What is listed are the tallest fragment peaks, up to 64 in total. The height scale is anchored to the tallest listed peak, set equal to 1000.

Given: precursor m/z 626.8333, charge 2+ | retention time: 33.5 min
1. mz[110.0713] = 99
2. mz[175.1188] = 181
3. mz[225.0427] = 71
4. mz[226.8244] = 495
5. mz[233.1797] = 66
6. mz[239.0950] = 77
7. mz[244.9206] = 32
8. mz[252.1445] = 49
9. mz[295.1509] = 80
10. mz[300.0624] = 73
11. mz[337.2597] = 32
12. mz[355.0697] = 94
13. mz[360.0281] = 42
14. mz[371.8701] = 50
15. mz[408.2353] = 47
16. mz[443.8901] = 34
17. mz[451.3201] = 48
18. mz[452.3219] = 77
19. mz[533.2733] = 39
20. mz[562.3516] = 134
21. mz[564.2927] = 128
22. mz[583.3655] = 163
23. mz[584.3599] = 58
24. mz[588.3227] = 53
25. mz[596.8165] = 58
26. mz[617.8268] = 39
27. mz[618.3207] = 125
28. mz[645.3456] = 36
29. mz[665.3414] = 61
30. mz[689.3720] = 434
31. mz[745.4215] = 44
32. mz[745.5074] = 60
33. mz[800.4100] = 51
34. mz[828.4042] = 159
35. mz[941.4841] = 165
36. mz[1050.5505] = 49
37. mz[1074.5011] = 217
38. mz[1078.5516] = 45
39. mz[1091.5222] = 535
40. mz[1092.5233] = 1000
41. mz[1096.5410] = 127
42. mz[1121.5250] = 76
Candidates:
1) (tmtpro)-SGDTYLHR (confident, 99%)
Modified residues: a TMTpro tag on the N-terminus
Chemical formula: C48[13C]7H86N14[15N]2O17
Precursor mass error: -1.0 ppm
Matched intensity: 31%
Cleavages seen: 5 of 7
Precursor neutral mass: 1251.652 Da
Order taken from the database: S1-D3
Explained peaks: {"110.0713": "immonium H", "175.1188": "y1", "295.1509": "y2-NH3", "408.2353": "y3-NH3", "564.2927": "b3", "588.3227": "y4", "617.8268": "parent-H2O++", "618.3207": "parent-NH3++", "665.3414": "b4", "689.3720": "y5", "800.4100": "a5", "828.4042": "b5", "941.4841": "b6", "1050.5505": "a7", "1078.5516": "b7"}

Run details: Digestion was done with trypsin. The measurements were made on Orbitrap Fusion Lumos.